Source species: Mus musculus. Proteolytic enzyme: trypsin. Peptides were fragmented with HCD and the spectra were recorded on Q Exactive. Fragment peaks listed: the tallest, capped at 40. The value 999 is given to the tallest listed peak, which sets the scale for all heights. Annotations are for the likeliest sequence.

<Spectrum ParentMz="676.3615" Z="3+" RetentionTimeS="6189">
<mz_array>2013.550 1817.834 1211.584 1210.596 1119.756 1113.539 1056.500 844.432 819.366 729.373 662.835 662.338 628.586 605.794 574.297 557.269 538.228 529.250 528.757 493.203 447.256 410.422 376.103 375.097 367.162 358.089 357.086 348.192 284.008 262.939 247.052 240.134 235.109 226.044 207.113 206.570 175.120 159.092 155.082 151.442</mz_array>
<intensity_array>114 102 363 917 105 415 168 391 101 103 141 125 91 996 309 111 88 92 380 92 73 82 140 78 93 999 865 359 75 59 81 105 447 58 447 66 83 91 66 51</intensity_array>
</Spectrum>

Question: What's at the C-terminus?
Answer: R = arginine.

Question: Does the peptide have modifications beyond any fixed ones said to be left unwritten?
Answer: No modification to report.

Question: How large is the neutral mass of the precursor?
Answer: 2026.063 Da; that is (m/z − 1.00728) times 3.

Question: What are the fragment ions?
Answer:
175.120	y1
574.297	y5
844.432	y8
1056.500	y10
528.757	y10++
1113.539	y11
557.269	y11++
1210.596	y12
605.794	y12++
662.338	y13++
235.109	b2
348.192	b3
447.256	b4
207.113	a2
155.082	int(PG)
367.162	int(PGPD)
538.228	int(PGPDGN)
662.835	y13++ iso1

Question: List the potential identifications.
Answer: SFLVASVLPGPDGNVNSPTR
Estimated confidence: 99%

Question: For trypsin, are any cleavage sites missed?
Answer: No missed cleavages.